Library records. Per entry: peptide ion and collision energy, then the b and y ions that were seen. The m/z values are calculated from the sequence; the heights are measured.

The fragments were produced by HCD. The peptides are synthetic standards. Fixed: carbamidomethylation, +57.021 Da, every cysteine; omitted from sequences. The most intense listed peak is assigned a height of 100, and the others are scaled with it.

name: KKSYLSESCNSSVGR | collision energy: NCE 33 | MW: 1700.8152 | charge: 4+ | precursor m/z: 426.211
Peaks
129.102(63) [b2(2+)]
166.108(4) [y3(2+)]
175.119(46) [y1]
209.624(2) [y4(2+)]
232.140(89) [y2]
253.140(2) [y5(2+)]
254.150(2) [b4(2+)]
257.197(6) [b2]
310.692(3) [b5(2+)]
331.209(100) [y3]
344.229(3) [b3]
354.208(3) [b6(2+)]
418.241(93) [y4]
418.729(8) [b7(2+)]
462.245(14) [b8(2+)]
505.273(36) [y5]
507.293(8) [b4]
542.261(2) [b9(2+)]
599.282(7) [b10(2+)]
619.316(9) [y6]
707.409(4) [b6]
836.451(4) [b7]
866.378(2) [y8]
923.483(3) [b8]

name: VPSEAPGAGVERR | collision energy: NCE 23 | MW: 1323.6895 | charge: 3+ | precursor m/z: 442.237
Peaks
166.114(4) [y2(2+)]
175.119(1) [y1]
197.128(11) [b2]
284.160(1) [b3]
331.220(2) [y2]
413.203(2) [b4]
421.236(12) [y8(2+)]
456.754(15) [y9(2+)]
460.263(1) [y3]
484.240(1) [b5]
521.275(14) [y10(2+)]
564.791(100) [y11(2+)]
613.318(59) [y12(2+)]
994.484(1) [b11]

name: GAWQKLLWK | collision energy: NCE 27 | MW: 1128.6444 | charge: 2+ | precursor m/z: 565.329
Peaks
129.066(8) [b2]
147.113(43) [y1]
315.145(31) [b3]
333.192(44) [y2]
408.261(2) [y6(2+)]
443.204(8) [b4]
446.276(17) [y3]
501.300(100) [y7(2+)]
536.819(18) [y8(2+)]
559.360(21) [y4]
571.299(5) [b5]
684.383(20) [b6]
687.455(36) [y5]
797.467(38) [b7]
815.514(33) [y6]
983.546(23) [b8]
1001.593(15) [y7]

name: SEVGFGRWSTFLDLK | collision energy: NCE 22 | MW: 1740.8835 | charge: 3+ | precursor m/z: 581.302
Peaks
147.113(1) [y1]
217.082(55) [b2]
260.197(7) [y2]
316.150(12) [b3]
368.716(1) [y6(2+)]
373.172(2) [b4]
488.308(1) [y4]
503.741(1) [b9(2+)]
520.240(2) [b5]
554.265(1) [b10(2+)]
611.833(11) [y10(2+)]
635.376(1) [y5]
684.341(1) [b12(2+)]
685.367(13) [y11(2+)]
713.878(75) [y12(2+)]
736.424(2) [y6]
741.854(2) [b13(2+)]
763.412(100) [y13(2+)]
823.456(1) [y7]
827.933(1) [y14(2+)]

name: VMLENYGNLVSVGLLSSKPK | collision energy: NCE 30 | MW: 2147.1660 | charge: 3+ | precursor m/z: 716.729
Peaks
147.113(13) [y1]
231.116(100) [b2]
244.166(37) [y2]
344.200(18) [b3]
546.325(43) [y5]
587.286(9) [b5]
659.409(30) [y6]
699.919(42) [y14(2+)]
781.451(27) [y15(2+)]
829.514(69) [y8]
838.473(59) [y16(2+)]
902.994(60) [y17(2+)]
928.583(20) [y9]
959.536(94) [y18(2+)]
1015.615(88) [y10]
1025.056(26) [y19(2+)]
1034.498(16) [b9]
1114.683(38) [y11]

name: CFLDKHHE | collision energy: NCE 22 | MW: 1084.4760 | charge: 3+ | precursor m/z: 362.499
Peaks
148.060(25) [y1]
211.593(10) [y3(2+)]
275.640(43) [y4(2+)]
285.119(22) [y2]
308.106(18) [b2]
333.154(29) [y5(2+)]
389.696(100) [y6(2+)]
401.189(3) [b6(2+)]
421.190(8) [b3]
422.178(27) [y3]
463.230(65) [y7(2+)]
536.217(12) [b4]
550.273(7) [y4]
665.300(15) [y5]
778.384(2) [y6]

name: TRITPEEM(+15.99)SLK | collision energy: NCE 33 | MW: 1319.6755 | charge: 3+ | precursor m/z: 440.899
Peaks
147.113(17) [y1]
186.124(1) [b3(2+)]
236.648(13) [b4(2+)]
247.636(1) [y4(2+)]
258.156(38) [b2]
260.197(7) [y2]
285.174(6) [b5(2+)]
312.157(1) [y5(2+)]
347.229(13) [y3]
349.695(1) [b6(2+)]
371.240(31) [b3]
414.217(1) [b7(2+)]
425.205(18) [y7(2+)]
472.288(100) [b4]
494.264(14) [y4]
532.271(1) [y9(2+)]
623.307(28) [y5]
698.383(11) [b6]
752.349(15) [y6]
827.426(3) [b7]
849.402(11) [y7]

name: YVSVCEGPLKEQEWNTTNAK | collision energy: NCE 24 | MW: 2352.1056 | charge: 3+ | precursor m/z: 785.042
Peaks
147.113(1) [y1]
218.150(1) [y2]
263.139(28) [b2]
332.193(1) [y3]
350.171(8) [b3]
417.709(1) [y7(2+)]
433.241(2) [y4]
449.239(1) [b4]
534.288(2) [y5]
609.270(1) [b5]
610.781(1) [y10(2+)]
631.808(1) [b11(2+)]
648.331(5) [y6]
674.828(4) [y11(2+)]
695.837(1) [b12(2+)]
731.370(1) [y12(2+)]
738.313(1) [b6]
760.359(2) [b13(2+)]
779.897(7) [y13(2+)]
808.407(18) [y14(2+)]
834.410(8) [y7]
853.398(1) [b14(2+)]
872.929(11) [y15(2+)]
952.944(37) [y16(2+)]
963.453(4) [y8]
1002.478(12) [y17(2+)]
1005.471(1) [b9]
1045.994(100) [y18(2+)]
1091.512(1) [y9]
1095.528(5) [y19(2+)]
1220.554(1) [y10]
1348.649(1) [y11]

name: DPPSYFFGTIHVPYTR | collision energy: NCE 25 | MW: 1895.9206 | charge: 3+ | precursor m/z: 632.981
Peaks
175.119(1) [y1]
213.087(23) [b2]
268.645(1) [y4(2+)]
276.167(1) [y2]
310.140(5) [b3]
386.709(2) [y6(2+)]
397.172(2) [b4]
439.230(1) [y3]
443.251(1) [y7(2+)]
493.775(1) [y8(2+)]
522.285(3) [y9(2+)]
536.283(22) [y4]
560.235(1) [b5]
595.819(5) [y10(2+)]
631.796(1) [b11(2+)]
635.351(6) [y5]
669.354(11) [y11(2+)]
681.330(1) [b12(2+)]
707.304(1) [b6]
750.885(10) [y12(2+)]
772.410(6) [y6]
794.401(16) [y13(2+)]
842.928(100) [y14(2+)]
854.372(1) [b7]
885.494(2) [y7]
891.454(1) [y15(2+)]
911.393(1) [b8]
986.542(1) [y8]
1012.441(1) [b9]
1043.563(3) [y9]
1125.525(1) [b10]
1190.632(2) [y10]
1337.700(1) [y11]
1500.763(1) [y12]

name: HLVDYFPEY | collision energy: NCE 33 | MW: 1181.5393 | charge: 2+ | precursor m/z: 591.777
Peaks
182.081(36) [y1]
251.150(35) [b2]
311.124(7) [y2]
350.219(13) [b3]
388.192(1) [b6(2+)]
408.177(70) [y3]
465.246(28) [b4]
555.245(3) [y4]
628.309(68) [b5]
775.377(100) [b6]
872.430(2) [b7]
1001.473(10) [b8]

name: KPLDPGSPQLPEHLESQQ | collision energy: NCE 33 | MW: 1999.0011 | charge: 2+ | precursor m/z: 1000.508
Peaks
147.076(23) [y1]
226.155(15) [b2]
275.135(6) [y2]
339.239(20) [b3]
362.167(7) [y3]
454.266(100) [b4]
460.745(1) [b9(2+)]
491.210(3) [y4]
517.287(2) [b10(2+)]
551.319(2) [b5]
565.814(1) [b11(2+)]
604.294(4) [y5]
608.340(4) [b6]
630.335(1) [b12(2+)]
653.325(1) [y11(2+)]
695.372(20) [b7]
698.865(25) [b13(2+)]
741.353(18) [y6]
755.407(13) [b14(2+)]
773.878(4) [y14(2+)]
792.425(2) [b8]
819.928(21) [b15(2+)]
863.444(9) [b16(2+)]
870.395(2) [y7]
920.484(7) [b9]
927.473(9) [b17(2+)]
967.448(32) [y8]
1033.568(26) [b10]
1080.532(5) [y9]
1130.620(1) [b11]
1259.663(8) [b12]
1305.643(10) [y11]
1396.722(2) [b13]
1449.697(1) [y13]
1546.750(4) [y14]

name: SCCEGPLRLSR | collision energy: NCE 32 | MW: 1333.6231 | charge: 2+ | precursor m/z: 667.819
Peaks
175.119(38) [y1]
248.070(30) [b2]
262.151(8) [y2]
371.240(4) [y6(2+)]
375.235(17) [y3]
399.751(100) [y7(2+)]
408.101(11) [b3]
464.272(7) [y8(2+)]
480.705(2) [b8(2+)]
531.336(2) [y4]
537.143(5) [b4]
544.287(13) [y9(2+)]
580.763(1) [b10(2+)]
594.165(2) [b5]
624.303(7) [y10(2+)]
741.473(2) [y6]
798.494(8) [y7]
804.302(1) [b7]
927.537(1) [y8]
960.403(8) [b8]
1073.487(4) [b9]
1087.568(3) [y9]
1160.519(16) [b10]

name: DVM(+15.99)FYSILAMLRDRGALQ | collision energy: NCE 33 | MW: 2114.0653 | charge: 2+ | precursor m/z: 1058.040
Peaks
147.076(32) [y1]
215.103(17) [b2]
260.160(17) [y2]
362.138(46) [b3]
509.206(18) [b4]
544.320(100) [y5]
565.809(7) [y10(2+)]
622.351(6) [y11(2+)]
659.347(20) [y6]
672.270(5) [b5]
678.893(13) [y12(2+)]
722.409(11) [y13(2+)]
803.940(16) [y14(2+)]
815.448(6) [y7]
864.434(8) [b14(2+)]
877.475(23) [y15(2+)]
985.005(17) [b17(2+)]
1000.526(48) [y17(2+)]